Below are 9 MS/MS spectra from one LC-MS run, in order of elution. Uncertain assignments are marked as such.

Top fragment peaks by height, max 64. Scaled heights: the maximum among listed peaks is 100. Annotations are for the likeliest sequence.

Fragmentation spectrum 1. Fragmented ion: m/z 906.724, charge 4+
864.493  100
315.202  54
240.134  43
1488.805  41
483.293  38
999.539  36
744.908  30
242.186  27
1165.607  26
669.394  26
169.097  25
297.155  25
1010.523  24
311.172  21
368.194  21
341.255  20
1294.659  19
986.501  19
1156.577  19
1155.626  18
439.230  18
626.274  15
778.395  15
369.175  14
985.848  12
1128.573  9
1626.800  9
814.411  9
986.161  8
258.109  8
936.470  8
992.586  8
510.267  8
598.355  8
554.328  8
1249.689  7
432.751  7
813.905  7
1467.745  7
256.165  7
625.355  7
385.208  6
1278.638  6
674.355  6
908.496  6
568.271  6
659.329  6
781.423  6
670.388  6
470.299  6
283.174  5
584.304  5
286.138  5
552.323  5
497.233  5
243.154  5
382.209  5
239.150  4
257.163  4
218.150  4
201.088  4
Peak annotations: none made
Likeliest peptide: no peptide assigned
Neutral mass: 3622.867 Da

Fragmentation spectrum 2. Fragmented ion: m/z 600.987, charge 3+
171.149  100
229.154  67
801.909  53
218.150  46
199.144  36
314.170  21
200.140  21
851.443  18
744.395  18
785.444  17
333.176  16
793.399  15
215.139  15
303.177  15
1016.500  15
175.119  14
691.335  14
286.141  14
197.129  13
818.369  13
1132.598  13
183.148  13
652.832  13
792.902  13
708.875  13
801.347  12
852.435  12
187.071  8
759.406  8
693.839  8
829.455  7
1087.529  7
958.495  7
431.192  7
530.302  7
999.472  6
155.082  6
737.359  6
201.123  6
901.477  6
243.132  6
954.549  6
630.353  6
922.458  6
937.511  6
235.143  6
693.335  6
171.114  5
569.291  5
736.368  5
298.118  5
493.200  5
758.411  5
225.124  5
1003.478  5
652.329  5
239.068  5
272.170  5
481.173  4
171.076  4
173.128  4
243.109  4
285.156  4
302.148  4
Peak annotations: 218.15 = y2+ +AK, 333.18 = y3+ +D, 785.44 = y8+, 922.46 = y9+ +D[Cation:Na], 1132.60 = y11+ +PI, 652.33 = y13++ +GN, 708.88 = y14++ +L, 744.40 = y15++ +A, 801.91 = y16++ +D, 851.44 = y17++ +V, 199.14 = b2+ +VV, 314.17 = b3+ +D, 1016.50 = b10+, 200.14 = y2-H2O+, 201.12 = y2-NH3+, 792.90 = y16-H2O++, 793.40 = y16-NH3++, 999.47 = b10-NH3+, 171.15 = a2+, 155.08 = internal GP, 171.11 = internal LG, 187.07 = internal DA, 285.16 = internal LGN, 286.14 = internal VDA
Likeliest peptide: VVDALGNPIDGKGPIDAK and a sodium ion in place of a proton (+21.982 Da), position not fixed by the fragments
Reliability: 0.90
Neutral mass: 1799.939 Da

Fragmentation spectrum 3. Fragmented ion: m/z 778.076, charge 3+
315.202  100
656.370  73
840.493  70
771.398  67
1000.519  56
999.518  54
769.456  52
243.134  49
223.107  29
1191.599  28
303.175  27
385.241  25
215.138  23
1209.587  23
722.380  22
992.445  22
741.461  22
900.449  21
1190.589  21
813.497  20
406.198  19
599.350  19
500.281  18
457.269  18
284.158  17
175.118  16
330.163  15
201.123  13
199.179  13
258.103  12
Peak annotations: 315.20 = y3+ +PAK, 500.28 = y5+ +GQ, 599.35 = y6+ +V, 656.37 = b6+, 769.46 = b7+ +I, 840.49 = b8+ +A, 201.12 = y2-NH3+, 741.46 = a7+, 215.14 = internal TL
Likeliest peptide: RTTPSIIAYTNDGETLVGQPAK
Reliability: 0.90
Modifications: none | Calculated mass: 2331.2070 Da | Cleavages seen: 6 of 21 | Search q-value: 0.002 | Neutral mass: 2331.206 Da | Order not fixed by the main ion series: R1-I6, Y9-L16, G18-Q19, P20-K22

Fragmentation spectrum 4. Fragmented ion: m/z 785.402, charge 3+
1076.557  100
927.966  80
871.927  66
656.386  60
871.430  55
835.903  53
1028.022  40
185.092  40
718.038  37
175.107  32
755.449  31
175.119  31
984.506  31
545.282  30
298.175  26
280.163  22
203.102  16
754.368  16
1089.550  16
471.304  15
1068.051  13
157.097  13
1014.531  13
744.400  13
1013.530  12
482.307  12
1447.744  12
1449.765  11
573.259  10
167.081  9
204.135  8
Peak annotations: 175.12 = y1+ +R, 471.30 = y4+ +PAK, 656.39 = y6+ +GQ, 755.45 = y7+ +V, 754.37 = y14++, 835.90 = y15++ +Y, 871.43 = y16++ +A, 927.97 = y17++ +I, 984.51 = y18++ +I, 1028.02 = y19++ +S, 1076.56 = y20++ +P, 718.04 = y20+++, 203.10 = b2+ +TT, 1068.05 = y20-NH3++, 185.09 = b2-H2O+, 175.11 = a2+, 157.10 = internal VG, 280.16 = internal PSI-H2O, 298.18 = internal PSI, 871.93 = y16++ M+1
Likeliest peptide: TTPSIIAYTNDGETLVGQPAKR with a sodium ion in place of a proton (+21.982 Da) (unlocalised)
Reliability: 0.90
Neutral mass: 2353.184 Da

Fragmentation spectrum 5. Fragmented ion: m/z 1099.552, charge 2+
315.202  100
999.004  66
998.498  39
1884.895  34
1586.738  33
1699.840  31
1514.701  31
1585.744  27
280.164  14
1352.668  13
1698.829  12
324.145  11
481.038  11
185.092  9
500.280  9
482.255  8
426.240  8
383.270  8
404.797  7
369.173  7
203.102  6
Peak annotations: 315.20 = y3+ +PAK, 1514.70 = y14+, 1585.74 = y15+ +A, 998.50 = y19++, 203.10 = b2+ +TT, 500.28 = b5+ +PSI, 1698.83 = b16+, 426.24 = y4-NH3+, 185.09 = b2-H2O+, 369.17 = b4-H2O+, 482.26 = b5-H2O+, 999.00 = y19++ M+1, 1586.74 = y15+ M+1
Likeliest peptide: TTPSIIAYTNDGETLVGQPAK plus a sodium ion in place of a proton (+21.982 Da), site not determined
Reliability: 0.40
Neutral mass: 2197.089 Da

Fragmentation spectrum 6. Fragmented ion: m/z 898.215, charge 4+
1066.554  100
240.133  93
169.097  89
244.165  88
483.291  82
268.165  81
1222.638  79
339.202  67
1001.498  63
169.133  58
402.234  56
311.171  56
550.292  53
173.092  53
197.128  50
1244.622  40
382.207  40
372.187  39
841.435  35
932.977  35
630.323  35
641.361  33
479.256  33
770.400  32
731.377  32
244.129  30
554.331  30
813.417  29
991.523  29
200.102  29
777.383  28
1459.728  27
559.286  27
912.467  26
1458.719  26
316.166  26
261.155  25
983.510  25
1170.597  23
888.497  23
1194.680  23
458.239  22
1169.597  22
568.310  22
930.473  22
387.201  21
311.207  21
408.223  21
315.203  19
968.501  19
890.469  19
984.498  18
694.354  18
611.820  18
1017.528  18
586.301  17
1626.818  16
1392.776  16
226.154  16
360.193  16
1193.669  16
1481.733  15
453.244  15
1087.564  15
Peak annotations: none made
Likeliest peptide: unknown
Neutral mass: 3588.831 Da

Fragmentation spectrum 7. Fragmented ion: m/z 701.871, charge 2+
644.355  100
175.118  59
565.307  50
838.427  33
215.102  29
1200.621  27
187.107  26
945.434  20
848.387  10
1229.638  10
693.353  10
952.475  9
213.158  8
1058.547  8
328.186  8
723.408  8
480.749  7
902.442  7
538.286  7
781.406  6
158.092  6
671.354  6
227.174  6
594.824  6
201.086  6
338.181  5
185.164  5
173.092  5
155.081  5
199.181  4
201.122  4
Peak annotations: 175.12 = y1+ +R, 338.18 = y2+ +Y, 565.31 = y4+ +NI, 594.82 = y9++, 644.36 = y10++ +V, 215.10 = b2+ +DV, 328.19 = b3+ +L, 838.43 = b7+, 952.48 = b8+ +N, 158.09 = y1-NH3+, 945.43 = y7-NH3+, 187.11 = a2+, 693.35 = prec-NH3++, 185.16 = internal VL-CO, 199.18 = internal LL-CO, 213.16 = internal VL, 227.17 = internal LL
Likeliest peptide: DVLLFIDNIYR plus a sodium ion in place of a proton (+21.982 Da), site not determined
Reliability: 0.90
Neutral mass: 1401.727 Da

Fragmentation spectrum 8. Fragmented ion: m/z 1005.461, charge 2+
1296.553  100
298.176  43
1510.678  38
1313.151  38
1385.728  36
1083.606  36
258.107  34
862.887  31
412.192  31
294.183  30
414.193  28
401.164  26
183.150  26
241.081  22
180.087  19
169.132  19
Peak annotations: 294.18 = y2+ +FK, 1296.55 = y11+, 1510.68 = y13+ +TL, 862.89 = y15++ +DV, 401.16 = b4+
Likeliest peptide: LGDDVTLALDC[Carbamidomethyl]ASSEFFK and a sodium ion in place of a proton (+21.982 Da), position not fixed by the fragments
Reliability: 0.40
Neutral mass: 2008.907 Da

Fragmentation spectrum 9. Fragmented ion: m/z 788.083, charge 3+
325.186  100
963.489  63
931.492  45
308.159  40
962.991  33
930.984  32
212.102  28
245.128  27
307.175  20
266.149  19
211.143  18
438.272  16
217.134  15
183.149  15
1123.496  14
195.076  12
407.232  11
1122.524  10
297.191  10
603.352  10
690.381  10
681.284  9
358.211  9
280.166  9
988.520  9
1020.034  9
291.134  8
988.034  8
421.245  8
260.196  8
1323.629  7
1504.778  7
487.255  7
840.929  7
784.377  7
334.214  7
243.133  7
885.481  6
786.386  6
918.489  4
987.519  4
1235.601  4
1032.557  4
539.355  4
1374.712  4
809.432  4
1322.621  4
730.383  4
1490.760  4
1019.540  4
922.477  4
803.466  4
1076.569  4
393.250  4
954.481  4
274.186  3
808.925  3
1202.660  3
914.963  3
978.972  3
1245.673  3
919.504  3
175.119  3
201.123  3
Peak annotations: 260.20 = y2+ +IK, 407.23 = y3+ +M[Oxidation], 603.35 = y5+ +PV, 690.38 = y6+ +S, 803.47 = y7+ +I, 918.49 = y8+ +D, 784.38 = y15++, 840.93 = y16++ +I, 962.99 = y18++ +PF, 1019.54 = y19++ +I, 212.10 = b2+ +NP, 325.19 = b3+ +I, 438.27 = b4+ +I, 539.36 = y5-CH4SO+, 808.93 = y16-CH4SO++, 930.98 = y18-CH4SO++, 954.48 = y18-NH3++, 195.08 = b2-NH3+, 307.18 = b3-H2O+, 308.16 = b3-NH3+, 421.25 = b4-NH3+, 297.19 = a3+, 183.15 = internal PI-CO, 201.12 = internal IS, 211.14 = internal PI, 217.13 = internal PF-CO, 245.13 = internal PF, 358.21 = internal IPF, 681.28 = internal PFIE[Cation:Na]GD, 809.43 = y16-CH4SO++ M+1, 931.49 = y18-CH4SO++ M+1, 963.49 = y18++ M+1, 1020.03 = y19++ M+1
Likeliest peptide: NPIIPFIEGDGIGVDISPVM[Oxidation]IK plus a sodium ion in place of a proton (+21.982 Da), site not determined
Reliability: 0.90
Neutral mass: 2361.227 Da

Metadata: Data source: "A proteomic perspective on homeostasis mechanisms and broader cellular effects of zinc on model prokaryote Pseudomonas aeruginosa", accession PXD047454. Species: Pseudomonas aeruginosa PAO1. The digestion used trypsin. Recorded on Q Exactive.